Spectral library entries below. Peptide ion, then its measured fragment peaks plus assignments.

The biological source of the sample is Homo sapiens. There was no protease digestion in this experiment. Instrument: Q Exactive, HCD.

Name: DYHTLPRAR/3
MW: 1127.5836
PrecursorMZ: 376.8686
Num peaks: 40
120.081 40
129.102 41
132.102 22
136.075 31 immonium Y
166.086 13
175.119 9 y1
187.144 8
201.123 9
231.098 30
245.128 6
249.098 12
250.158 7 y4++
251.103 42 a2
278.168 17
281.524 8
284.172 55 y7+++
318.858 44
324.510 21
329.706 7
338.526 11 y8+++
339.845 24
340.192 15
355.837 11
356.552 100
357.225 46 y6++
385.221 10
395.744 7
416.748 12 y7-H2O++
421.225 8
425.754 54 y7++
449.736 9
460.264 7
464.248 8
467.747 7
477.743 11 b8++
478.248 12 b8++ 13C
482.284 10 y4-NH3
486.262 37
491.254 14
500.259 18
Chance of being right: 0.99

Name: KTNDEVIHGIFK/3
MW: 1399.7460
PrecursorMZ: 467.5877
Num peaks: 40
147.113 32 y1
169.133 15
182.081 13
183.149 17
185.165 14
211.144 14
217.133 18
231.170 15
294.181 25 y2
296.148 79
301.176 27 y5++
308.171 15 internal IHG
331.685 42
344.680 20
345.682 46
352.175 17
352.690 41
388.226 22
402.716 21
404.216 86
411.229 100
418.213 25
461.913 24 parent-NH3+++
463.230 17
464.286 35 y4
494.235 15
497.751 34 b9++
588.261 14 b5
591.293 90
594.827 18
601.345 43 y5
636.833 17 y11++
651.370 15
687.330 22 b6
690.356 34
704.373 25
714.429 26 y6
724.398 21
800.413 16 b7
821.450 64
Chance of being right: 0.99